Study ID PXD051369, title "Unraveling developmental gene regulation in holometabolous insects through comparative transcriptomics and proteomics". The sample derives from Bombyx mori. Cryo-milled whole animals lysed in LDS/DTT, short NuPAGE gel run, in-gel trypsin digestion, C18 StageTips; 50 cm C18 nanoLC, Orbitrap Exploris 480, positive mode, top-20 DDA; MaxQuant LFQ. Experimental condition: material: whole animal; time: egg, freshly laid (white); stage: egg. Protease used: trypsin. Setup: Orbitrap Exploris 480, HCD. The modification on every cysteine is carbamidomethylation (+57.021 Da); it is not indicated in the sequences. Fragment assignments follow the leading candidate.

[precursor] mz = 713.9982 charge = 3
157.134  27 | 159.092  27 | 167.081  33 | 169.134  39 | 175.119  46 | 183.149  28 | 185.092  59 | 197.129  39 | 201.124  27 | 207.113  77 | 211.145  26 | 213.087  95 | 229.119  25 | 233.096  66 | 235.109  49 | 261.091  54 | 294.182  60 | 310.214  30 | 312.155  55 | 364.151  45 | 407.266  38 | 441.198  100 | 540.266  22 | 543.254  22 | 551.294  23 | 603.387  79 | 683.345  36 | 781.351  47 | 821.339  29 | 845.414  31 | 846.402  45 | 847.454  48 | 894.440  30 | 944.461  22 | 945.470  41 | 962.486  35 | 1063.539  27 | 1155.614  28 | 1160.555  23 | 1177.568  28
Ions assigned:
- y2 +FK, 294.182
- y3 +L, 407.266
- y5 +PV, 603.387
- y7 +DE, 847.454
- y8 +D, 962.486
- y9 +T, 1063.539
- y10 +N, 1177.568
- b2 +EM, 261.091
- y10-NH3, 1160.555
- a2, 233.096
- internal PVL, 310.214
- internal PDV, 312.155
- internal PDVE, 441.198
- internal PDVEV, 540.266
Rank 1: EMYPDVEVNTDDEPVLFK (confidence 90%)
PTMs: none
Calculated monoisotopic mass: 2138.9718 Da
Cleavages seen: 8 of 17
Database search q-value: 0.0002
Measured neutral mass: 2138.973 Da
Order not shown by the fragments: E1-M2, Y3-V8, D12-E13, P14-V15, F17-K18